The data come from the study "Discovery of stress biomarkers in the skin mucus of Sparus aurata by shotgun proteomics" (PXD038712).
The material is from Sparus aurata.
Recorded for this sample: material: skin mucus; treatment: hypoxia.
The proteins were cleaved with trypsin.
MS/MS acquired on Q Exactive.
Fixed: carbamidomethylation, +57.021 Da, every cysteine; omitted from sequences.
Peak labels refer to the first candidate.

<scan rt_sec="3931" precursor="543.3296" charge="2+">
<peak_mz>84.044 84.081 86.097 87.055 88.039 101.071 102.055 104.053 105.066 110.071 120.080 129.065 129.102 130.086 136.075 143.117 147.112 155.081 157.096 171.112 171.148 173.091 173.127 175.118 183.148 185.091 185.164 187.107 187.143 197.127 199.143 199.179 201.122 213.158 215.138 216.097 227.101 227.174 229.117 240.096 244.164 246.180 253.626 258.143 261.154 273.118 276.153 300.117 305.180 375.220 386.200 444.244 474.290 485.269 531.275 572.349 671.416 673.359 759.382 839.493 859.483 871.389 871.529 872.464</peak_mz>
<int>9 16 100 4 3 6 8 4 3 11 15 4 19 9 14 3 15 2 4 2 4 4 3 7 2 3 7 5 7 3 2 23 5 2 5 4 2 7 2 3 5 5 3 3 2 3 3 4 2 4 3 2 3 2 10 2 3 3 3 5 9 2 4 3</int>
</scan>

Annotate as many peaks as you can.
{"84.04": "imm(E-H2O)", "84.08": "imm(K-NH3)", "86.10": "imm(L/I)", "87.06": "imm(N)", "102.06": "imm(E)", "129.10": "y1-H2O", "130.09": "y1-NH3", "147.11": "y1", "199.18": "a2", "227.17": "b2", "258.14": "y2-H2O", "273.12": "int(SNA)", "276.15": "y2", "375.22": "y3", "386.20": "int(LSNA)", "474.29": "y4", "859.48": "y8"}

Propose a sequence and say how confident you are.
* LLSNALVVEK	firm

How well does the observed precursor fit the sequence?
That is an error of -4.2 ppm, since the calculated m/z is 543.3319.

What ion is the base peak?
The ion imm(L/I) gives the peak at m/z 86.097; it corresponds to the immonium ion of leucine or isoleucine.